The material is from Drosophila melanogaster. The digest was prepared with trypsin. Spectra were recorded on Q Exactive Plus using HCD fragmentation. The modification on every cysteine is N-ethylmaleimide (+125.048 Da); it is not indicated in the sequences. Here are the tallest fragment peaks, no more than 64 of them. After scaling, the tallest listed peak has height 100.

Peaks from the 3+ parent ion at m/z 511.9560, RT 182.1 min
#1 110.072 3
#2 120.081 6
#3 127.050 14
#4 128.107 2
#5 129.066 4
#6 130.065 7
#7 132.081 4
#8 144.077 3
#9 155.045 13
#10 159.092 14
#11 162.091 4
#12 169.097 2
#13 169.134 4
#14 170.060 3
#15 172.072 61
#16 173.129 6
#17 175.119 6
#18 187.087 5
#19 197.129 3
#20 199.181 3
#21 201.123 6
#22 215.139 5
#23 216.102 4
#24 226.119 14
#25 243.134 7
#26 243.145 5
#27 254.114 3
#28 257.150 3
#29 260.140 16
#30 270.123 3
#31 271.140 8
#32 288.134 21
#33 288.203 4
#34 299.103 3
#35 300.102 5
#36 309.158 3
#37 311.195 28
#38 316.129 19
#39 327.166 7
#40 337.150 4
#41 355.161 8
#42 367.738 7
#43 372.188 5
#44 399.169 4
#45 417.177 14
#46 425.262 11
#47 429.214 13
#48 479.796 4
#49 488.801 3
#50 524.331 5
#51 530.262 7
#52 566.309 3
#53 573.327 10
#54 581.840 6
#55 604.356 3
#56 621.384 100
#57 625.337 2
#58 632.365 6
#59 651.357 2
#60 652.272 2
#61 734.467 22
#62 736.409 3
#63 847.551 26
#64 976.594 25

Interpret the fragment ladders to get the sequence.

The precursor has m/z 511.9560 and charge 3+, which gives a neutral mass of 1532.846 Da.

The y-ion series, read from the C-terminus, with a start of 19.018 (water plus a proton):
y1 175.119: +156.101 = R
y2 288.203: +113.084 = L/I
y3 425.262: +137.059 = H
y4 524.331: +99.069 = V
y5 621.384: +97.053 = P
y6 734.467: +113.083 = L/I
y7 847.551: +113.084 = L/I
y8 976.594: +129.043 = E
MH+ - last y ion: 557.26 = a gap that this step does not resolve

b series, read from the N-terminus, starting from a proton (1.007):
b2 172.072: +171.065 = a gap (could be G + N, in either order)
b3 271.140: +99.068 = V
b4 372.188: +101.048 = T

Between the cleavages of b 372.188 and y 976.594, by the precursor mass: 186.08 = W

Sequence with mass gaps: <gap 171.065>VTWELLPVHLR. Each L may be isoleucine.

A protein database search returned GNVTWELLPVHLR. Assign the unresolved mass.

171.065 Da is GN, whose residues add up to 171.064.
Peptide mass: 1532.846 Da (calculated).

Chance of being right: 0.99
Peak labels:
  110.072 H immonium
  144.077 a2
  155.045 b2-NH3
  159.092 W immonium
  169.134 internal PV-CO
  172.072 b2
  173.129 internal VT-CO
  175.119 y1
  197.129 internal PV
  201.123 internal VT
  215.139 internal EL-CO
  243.134 internal EL
  243.145 a3
  254.114 b3-NH3
  260.140 internal TW-CO
  270.123 internal TW-H2O
  271.140 b3
  288.134 internal TW
  288.203 y2
  311.195 y5 2+
  316.129 internal WE
  355.161 b4-NH3
  367.738 y6 2+
  372.188 b4
  399.169 internal TWE-H2O
  417.177 internal TWE
  425.262 y3
  429.214 internal WEL
  479.796 y8-H2O 2+
  488.801 y8 2+
  524.331 y4
  530.262 internal TWEL
  573.327 y9-NH3 2+
  581.840 y9 2+
  604.356 y5-NH3
  621.384 y5
  632.365 y10 2+
  734.467 y6
  847.551 y7
  976.594 y8